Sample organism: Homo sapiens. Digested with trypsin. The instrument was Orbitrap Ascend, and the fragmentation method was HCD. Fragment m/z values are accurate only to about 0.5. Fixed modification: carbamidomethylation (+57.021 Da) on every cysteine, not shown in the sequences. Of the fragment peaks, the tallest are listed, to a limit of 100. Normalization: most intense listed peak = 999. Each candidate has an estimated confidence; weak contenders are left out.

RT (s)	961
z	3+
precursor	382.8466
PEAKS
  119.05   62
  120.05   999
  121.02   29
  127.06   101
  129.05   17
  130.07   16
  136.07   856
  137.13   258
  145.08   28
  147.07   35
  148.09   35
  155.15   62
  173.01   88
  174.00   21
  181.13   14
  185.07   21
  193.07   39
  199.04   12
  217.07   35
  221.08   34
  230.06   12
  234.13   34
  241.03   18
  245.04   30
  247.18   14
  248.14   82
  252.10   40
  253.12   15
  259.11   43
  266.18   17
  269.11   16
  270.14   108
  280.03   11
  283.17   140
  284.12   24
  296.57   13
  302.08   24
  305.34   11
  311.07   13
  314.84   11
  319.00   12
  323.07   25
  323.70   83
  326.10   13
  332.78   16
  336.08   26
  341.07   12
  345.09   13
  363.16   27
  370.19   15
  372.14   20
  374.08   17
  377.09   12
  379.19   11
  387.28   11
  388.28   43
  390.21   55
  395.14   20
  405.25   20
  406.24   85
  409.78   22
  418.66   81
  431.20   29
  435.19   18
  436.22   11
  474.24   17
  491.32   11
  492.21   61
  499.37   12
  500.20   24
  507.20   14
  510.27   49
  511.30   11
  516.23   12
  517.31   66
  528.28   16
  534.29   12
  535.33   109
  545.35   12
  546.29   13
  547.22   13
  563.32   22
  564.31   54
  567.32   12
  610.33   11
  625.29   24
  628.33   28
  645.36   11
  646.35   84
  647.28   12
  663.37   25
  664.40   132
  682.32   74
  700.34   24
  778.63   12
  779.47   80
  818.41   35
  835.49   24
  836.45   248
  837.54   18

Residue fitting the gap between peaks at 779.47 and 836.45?
A difference of 56.98 is observed; it matches glycine (G), residue mass 57.02.

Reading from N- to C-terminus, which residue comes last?
K = lysine.

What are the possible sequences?
FYGDEEK(+8)DK(+8)
Confidence: very strong

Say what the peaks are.
155.15 is y1, 270.14 is y2, 406.24 is y3, 535.33 is y4, 664.40 is y5, 779.47 is y6, 390.21 is y6++, 836.45 is y7, 418.66 is y7++, 388.28 is y3-H2O, 517.31 is y4-H2O, 646.35 is y5-H2O, 323.70 is y5-H2O++, 818.41 is y7-H2O, 283.17 is a2, 120.05 is immonium F, 136.07 is immonium Y, 647.28 is y5-H2O 13C, 837.54 is y7 13C

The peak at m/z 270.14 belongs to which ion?
m/z 270.14: y2, the last 2 residues (DK), charge 1+.

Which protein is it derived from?
Calreticulin (CALR, P27797), residues 56 to 64.